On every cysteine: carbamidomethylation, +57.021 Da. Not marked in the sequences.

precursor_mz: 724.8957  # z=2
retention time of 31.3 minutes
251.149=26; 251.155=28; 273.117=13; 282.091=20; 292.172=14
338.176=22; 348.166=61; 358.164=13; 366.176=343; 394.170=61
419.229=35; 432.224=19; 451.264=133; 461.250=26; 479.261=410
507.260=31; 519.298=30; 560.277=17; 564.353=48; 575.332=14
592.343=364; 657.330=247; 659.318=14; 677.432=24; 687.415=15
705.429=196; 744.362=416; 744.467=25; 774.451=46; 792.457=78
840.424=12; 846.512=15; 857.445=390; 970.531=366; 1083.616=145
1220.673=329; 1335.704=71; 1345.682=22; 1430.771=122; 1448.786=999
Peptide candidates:
  IDHLLLSPQAADR | very high
Modifications: none; Calculated mass: 1447.7783 Da; Precursor error: -1.0 ppm; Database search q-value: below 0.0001; Source protein: Exodeoxyribonuclease III (CCNA_02090, A0A0H3C856); Position in protein: 222-234; Taxon: Caulobacter vibrioides; Order not fixed by the main ion series: A10-R13
Explained peaks:
  251.149 int HL
  273.117 y_2-NH3
  348.166 b_3-H2O
  366.176 b_3
  432.224 y_4
  451.264 a_4
  461.250 b_4-H2O
  479.261 b_4
  560.277 y_5
  564.353 a_5
  592.343 b_5
  657.330 y_6
  677.432 a_6
  687.415 b_6-H2O
  705.429 b_6
  744.362 y_7
  774.451 b_7-H2O
  792.457 b_7
  840.424 y_8-NH3
  857.445 y_8
  970.531 y_9
  1083.616 y_10
  1220.673 y_11
  1335.704 y_12
  1448.786 precursor

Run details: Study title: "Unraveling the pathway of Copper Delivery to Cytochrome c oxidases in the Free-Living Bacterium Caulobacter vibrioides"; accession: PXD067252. The sample was taken from Caulobacter vibrioides NA1000. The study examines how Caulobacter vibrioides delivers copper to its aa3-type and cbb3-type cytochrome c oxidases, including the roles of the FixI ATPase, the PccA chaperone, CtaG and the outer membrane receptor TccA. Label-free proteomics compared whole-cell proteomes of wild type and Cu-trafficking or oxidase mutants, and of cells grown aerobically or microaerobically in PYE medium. Sample details: strain: NA1000; material: whole cells. Proteins were digested with trypsin. The data come from timsTOF Pro.